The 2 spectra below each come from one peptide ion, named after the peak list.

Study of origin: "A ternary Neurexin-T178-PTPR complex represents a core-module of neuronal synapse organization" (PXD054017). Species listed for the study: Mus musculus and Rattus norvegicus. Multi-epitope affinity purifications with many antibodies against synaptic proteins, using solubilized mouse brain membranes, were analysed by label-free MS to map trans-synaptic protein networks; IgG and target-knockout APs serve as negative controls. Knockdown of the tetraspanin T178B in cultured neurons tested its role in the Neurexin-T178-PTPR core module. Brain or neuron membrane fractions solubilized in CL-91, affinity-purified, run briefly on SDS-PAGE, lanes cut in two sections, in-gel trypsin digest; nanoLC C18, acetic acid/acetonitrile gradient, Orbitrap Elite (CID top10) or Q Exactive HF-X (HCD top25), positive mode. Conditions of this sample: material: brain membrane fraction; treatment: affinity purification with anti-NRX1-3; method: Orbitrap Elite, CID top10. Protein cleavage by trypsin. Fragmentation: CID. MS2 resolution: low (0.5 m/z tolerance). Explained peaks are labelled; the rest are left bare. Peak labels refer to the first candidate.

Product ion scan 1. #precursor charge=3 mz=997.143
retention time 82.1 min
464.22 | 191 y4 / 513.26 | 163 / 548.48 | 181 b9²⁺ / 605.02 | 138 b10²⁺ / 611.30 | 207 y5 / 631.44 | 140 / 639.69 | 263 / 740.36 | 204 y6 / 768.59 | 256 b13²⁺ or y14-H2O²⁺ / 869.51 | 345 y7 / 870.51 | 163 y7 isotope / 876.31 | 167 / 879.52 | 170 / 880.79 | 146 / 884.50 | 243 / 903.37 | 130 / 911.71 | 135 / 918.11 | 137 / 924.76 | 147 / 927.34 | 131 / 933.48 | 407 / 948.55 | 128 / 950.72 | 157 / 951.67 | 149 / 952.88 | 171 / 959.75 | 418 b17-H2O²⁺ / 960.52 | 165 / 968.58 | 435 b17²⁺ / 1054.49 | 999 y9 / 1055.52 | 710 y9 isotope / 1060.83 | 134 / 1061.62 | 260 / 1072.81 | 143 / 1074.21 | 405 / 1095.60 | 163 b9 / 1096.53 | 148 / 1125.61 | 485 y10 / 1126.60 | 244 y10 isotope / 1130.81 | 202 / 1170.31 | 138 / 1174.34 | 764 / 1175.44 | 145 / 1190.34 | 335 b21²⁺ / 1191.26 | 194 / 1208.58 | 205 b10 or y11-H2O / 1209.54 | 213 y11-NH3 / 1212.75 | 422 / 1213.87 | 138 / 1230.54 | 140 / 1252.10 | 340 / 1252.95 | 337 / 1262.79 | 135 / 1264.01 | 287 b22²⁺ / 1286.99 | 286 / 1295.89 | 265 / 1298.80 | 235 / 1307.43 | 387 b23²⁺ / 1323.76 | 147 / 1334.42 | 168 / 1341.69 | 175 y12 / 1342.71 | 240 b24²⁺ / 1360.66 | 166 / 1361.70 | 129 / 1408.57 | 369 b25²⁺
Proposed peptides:
  HTEIDNQWAILDVLDTAGQEEFSAMR (confident, 99%)

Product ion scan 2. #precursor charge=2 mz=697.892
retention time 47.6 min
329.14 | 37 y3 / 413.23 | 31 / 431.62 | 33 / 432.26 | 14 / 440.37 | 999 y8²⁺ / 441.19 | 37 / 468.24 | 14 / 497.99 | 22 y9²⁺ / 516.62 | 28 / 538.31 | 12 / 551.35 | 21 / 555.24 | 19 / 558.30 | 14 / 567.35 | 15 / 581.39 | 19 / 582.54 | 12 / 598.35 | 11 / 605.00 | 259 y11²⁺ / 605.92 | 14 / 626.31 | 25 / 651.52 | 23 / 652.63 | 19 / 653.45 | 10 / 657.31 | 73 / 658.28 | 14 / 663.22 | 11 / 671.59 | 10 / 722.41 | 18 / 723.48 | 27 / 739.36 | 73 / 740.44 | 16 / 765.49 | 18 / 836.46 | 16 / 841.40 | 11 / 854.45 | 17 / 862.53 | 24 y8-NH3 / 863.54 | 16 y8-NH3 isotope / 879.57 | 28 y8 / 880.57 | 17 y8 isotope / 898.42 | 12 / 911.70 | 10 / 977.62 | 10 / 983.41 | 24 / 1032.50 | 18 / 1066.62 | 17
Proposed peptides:
  ADTLDPALLRPGR (probable, 90%)